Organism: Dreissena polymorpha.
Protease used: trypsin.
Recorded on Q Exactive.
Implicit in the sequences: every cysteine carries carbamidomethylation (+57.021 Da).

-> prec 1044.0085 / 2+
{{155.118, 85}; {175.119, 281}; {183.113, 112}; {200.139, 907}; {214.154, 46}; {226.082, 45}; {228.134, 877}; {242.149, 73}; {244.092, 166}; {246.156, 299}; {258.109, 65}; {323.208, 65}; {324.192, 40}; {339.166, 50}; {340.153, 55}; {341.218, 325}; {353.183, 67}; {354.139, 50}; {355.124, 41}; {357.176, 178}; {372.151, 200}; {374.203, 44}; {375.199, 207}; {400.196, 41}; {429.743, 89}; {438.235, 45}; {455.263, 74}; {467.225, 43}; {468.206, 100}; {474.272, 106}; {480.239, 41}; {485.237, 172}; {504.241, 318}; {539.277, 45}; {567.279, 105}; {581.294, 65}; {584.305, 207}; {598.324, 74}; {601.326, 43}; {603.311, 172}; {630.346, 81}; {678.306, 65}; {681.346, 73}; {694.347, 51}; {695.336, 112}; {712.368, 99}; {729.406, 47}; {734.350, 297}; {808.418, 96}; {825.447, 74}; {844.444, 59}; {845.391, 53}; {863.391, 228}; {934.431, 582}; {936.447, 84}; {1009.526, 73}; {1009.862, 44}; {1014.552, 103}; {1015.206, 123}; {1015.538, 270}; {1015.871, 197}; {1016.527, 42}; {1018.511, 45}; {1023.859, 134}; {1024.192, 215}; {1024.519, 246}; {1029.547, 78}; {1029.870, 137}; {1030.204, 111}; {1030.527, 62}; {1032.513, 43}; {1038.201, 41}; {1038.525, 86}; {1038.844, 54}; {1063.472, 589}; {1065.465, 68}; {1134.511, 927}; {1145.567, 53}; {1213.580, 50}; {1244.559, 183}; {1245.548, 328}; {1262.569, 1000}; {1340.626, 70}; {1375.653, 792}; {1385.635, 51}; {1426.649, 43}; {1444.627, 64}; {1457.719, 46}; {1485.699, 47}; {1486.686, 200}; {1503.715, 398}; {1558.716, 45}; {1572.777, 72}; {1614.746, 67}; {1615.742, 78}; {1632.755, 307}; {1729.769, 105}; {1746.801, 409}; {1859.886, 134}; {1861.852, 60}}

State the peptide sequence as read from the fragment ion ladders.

The precursor at m/z 1044.0085, charge 2+, has a neutral mass of 2086.002 Da.

Here is the y series, read from the C-terminus and starting from water plus a proton (19.018):
y1 175.119: +156.101 = R
y2 246.156: +71.037 = A
y3 375.199: +129.043 = E
y4 504.241: +129.042 = E
y5 603.311: +99.070 = V
y6 734.350: +131.039 = M
y7 863.391: +129.041 = E
y8 934.431: +71.040 = A
y9 1063.472: +129.041 = E
y10 1134.511: +71.039 = A
y11 1262.569: +128.058 = Q
y12 1375.653: +113.084 = L/I
y13 1503.715: +128.062 = Q
y14 1632.755: +129.040 = E
y15 1746.801: +114.046 = N
y16 1859.886: +113.085 = L/I
Step from the last y ion to MH+: 227.12 = maybe A + R, or L/I + N, or Q + V; order not shown

The b series is read from the N-terminus and starts from a proton (1.007):
b2 228.134: +227.127 = maybe A + R, or L/I + N, or Q + V; order not shown
b3 341.218: +113.084 = L/I
b4 455.263: +114.045 = N
b5 584.305: +129.042 = E
b6 712.368: +128.063 = Q
b7 825.447: +113.079 = L/I

Result: <gap 227.127>LNEQLQAEAEMVEEAR, incomplete where a mass is shown. Any L could be I.

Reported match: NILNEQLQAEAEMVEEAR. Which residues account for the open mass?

227.127: NI, 227.127 by calculation
Its calculated mass is 2086.000 Da, and the precursor gives 2086.002.

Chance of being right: 0.99
Ions assigned: 175.119 y1; 200.139 a2; 214.154 int. QL-CO; 226.082 int. NE-H2O; 228.134 b2; 242.149 int. QL; 244.092 int. NE; 246.156 y2; 258.109 int. EQ; 323.208 b3-H2O; 324.192 b3-NH3; 339.166 int. LNE-H2O; 341.218 b3; 354.139 int. NEQ-H2O; 357.176 int. LNE; 372.151 int. NEQ; 375.199 y3; 438.235 b4-NH3; 455.263 b4; 485.237 int. LNEQ; 504.241 y4; 567.279 b5-NH3; 584.305 b5; 603.311 y5; 694.347 b6-H2O; 695.336 b6-NH3; 712.368 b6; 734.350 y6; 808.418 b7-NH3; 825.447 b7; 845.391 y7-H2O; 863.391 y7; 934.431 y8; 1063.472 y9; 1134.511 y10; 1244.559 y11-H2O; 1245.548 y11-NH3; 1262.569 y11; 1375.653 y12; 1485.699 y13-H2O; 1486.686 y13-NH3; 1503.715 y13; 1614.746 y14-H2O; 1615.742 y14-NH3; 1632.755 y14; 1729.769 y15-NH3; 1746.801 y15; 1859.886 y16